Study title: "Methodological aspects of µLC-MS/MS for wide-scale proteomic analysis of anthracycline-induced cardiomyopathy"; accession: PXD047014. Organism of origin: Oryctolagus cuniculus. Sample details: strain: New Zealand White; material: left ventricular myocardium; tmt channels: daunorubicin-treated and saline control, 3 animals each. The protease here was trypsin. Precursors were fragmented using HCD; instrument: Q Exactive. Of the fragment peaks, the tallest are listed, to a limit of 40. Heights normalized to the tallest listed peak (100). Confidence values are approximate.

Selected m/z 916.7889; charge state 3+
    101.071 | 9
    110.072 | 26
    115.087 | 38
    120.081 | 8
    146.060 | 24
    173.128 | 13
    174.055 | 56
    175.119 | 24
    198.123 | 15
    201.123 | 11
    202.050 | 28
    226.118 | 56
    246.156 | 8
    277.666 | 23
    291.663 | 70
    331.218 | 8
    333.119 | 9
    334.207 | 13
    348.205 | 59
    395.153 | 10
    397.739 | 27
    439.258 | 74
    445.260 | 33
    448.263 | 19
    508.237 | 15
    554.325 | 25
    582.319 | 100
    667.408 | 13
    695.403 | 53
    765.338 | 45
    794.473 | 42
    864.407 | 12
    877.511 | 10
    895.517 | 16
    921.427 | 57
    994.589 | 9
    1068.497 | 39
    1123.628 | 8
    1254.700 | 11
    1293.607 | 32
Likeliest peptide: [TMT6plex]-TNHLVTVEGGW[Dioxidation]PQFGVGAEIC[Methylthio]AR
Confidence in the match: 85%
Also possible: nothing close
Modifications: a TMT 6/10/11-plex tag on the N-terminus, dioxidation on W11 and methylthio (MMTS) blocking on C21; Molecular formula: C117[13C]4H187N32[15N]O36S2; Theoretical neutral mass: 2747.3362 Da; Backbone bonds with an ion: 17 of 22; Protein match: Pyruvate dehydrogenase E1 component subunit beta (PDHB, G1T9V1); Protein positions: 286-308; Precursor neutral mass: 2747.345 Da
Interpreted peaks: 101.071 is imm Q | 110.072 is imm H | 120.081 is imm F | 173.128 is internal-VT-CO | 175.119 is y1 | 198.123 is internal-PQ-CO | 201.123 is internal-VT | 226.118 is internal-PQ | 246.156 is y2 | 291.663 is b3++ | 331.218 is b1 | 333.119 is internal-GGW[Dioxidation] | 348.205 is b4++ | 395.153 is y3 | 397.739 is b5++ | 439.258 is b6-H2O++ | 445.260 is b2 | 448.263 is b6++ | 508.237 is y4 | 554.325 is a3 | 582.319 is b3 | 667.408 is a4 | 695.403 is b4 | 765.338 is y7 | 794.473 is b5 | 864.407 is y8 | 877.511 is b6-H2O | 895.517 is b6 | 921.427 is y9 | 994.589 is b7 | 1068.497 is y10 | 1123.628 is b8 | 1293.607 is y12